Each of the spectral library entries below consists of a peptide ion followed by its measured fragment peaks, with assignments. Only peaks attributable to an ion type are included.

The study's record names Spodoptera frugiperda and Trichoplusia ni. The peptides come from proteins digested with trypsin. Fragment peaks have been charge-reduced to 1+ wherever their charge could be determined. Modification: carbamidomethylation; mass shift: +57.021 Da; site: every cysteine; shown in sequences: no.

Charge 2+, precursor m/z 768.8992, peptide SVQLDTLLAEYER
136.076 41 Imm-Y
157.133 8 int. LA-CO
159.113 100 a2
175.119 51 y1
185.129 8 int. LA
187.108 50 b2
187.144 6 int. TL-CO
197.129 22 int. TL-H2O
199.072 8 int. DT-H2O
214.155 22 int. QL-CO
215.139 12 int. TL
217.082 18 int. DT
228.134 11 int. VQ
242.150 15 int. QL
297.156 7 b3-H2O
304.163 7 y2
312.156 7 int. LDT-H2O
315.167 55 b3
330.166 7 int. LDT
357.176 11 int. QLD
450.200 6 y3-NH3
467.225 31 y3
596.268 22 y4
666.844 13 y11-H2O^2+
667.303 69 y5
780.389 68 y6
893.474 35 y7
994.520 64 y8
1091.532 11 y9-H2O
1109.547 88 y9
1222.631 66 y10
1333.672 12 y11-NH3
Probability correct: 99%

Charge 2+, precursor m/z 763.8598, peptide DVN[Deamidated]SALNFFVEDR
112.087 7 Imm-R-NH3
120.081 64 Imm-F
158.092 6 y1-NH3
175.119 77 y1
185.056 10 int. N[Deamidated]S-H2O
187.108 100 a2
201.124 11 int. VE-CO
203.066 8 int. N[Deamidated]S
215.103 37 b2
228.134 9 int. LN
229.118 6 int. VE
256.093 18 int. N[Deamidated]SA-H2O
274.104 6 int. N[Deamidated]SA
290.146 20 y2
330.131 14 b3
387.190 3 int. N[Deamidated]SAL
399.150 8 b4-H2O
409.186 6 int. NFF
419.189 12 y3
470.189 7 b5-H2O
488.196 5 b5
518.256 14 y4
665.327 27 y5
812.392 26 y6
909.405 8 y7-NH3
926.437 51 y7
1039.525 39 y8
1110.559 17 y9
1197.585 18 y10
1312.619 25 y11
Probability correct: 99%

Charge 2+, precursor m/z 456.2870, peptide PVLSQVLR
158.092 9 y1-NH3
169.133 100 a2
175.119 46 y1
197.128 56 b2
271.173 9 y2-NH3
288.202 6 y2
310.212 21 b3
428.250 6 int. VLSQ
602.361 35 y5
715.444 90 y6
814.511 35 y7
Probability correct: 98%

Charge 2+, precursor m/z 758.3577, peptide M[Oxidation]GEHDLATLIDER
110.072 45 Imm-H
158.092 7 y1-NH3
175.119 62 y1
205.064 10 b2
304.162 100 y2
334.107 8 b3
407.168 9 b4-CH4SO
419.188 8 y3
522.194 15 b5-CH4SO
586.192 12 b5
635.277 7 b6-CH4SO
746.406 19 y6
817.443 30 y7
930.528 20 y8
1045.554 34 y9
1164.598 8 y10-H2O
1182.613 31 y10
Probability correct: 99%